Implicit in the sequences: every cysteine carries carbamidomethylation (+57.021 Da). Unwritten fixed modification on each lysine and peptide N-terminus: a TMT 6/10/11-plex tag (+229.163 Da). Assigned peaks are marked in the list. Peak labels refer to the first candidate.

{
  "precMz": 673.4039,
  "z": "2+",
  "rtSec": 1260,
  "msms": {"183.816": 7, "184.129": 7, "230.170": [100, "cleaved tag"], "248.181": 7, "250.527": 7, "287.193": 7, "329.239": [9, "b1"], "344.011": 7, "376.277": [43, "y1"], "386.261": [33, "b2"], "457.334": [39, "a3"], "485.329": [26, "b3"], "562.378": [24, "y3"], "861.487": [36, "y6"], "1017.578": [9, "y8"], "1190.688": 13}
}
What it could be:
* VGVPSDSVK: 0.99
Calculated mass: 1344.8019 Da; Error: -6.4 ppm; Bonds covered: 5 of 8; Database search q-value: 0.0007; Protein match: Malate dehydrogenase (mdh1aa, A0A8M1P861); Species: Danio rerio

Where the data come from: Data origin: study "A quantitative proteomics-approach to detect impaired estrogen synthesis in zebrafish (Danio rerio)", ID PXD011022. This sample is of Danio rerio origin. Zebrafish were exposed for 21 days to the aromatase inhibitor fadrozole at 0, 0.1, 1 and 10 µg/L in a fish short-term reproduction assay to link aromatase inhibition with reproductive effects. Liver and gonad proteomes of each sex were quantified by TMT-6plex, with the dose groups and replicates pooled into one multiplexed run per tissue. Sample conditions: material: liver; time: 21 days exposure. Cleaved with trypsin. MS/MS acquired on Q Exactive.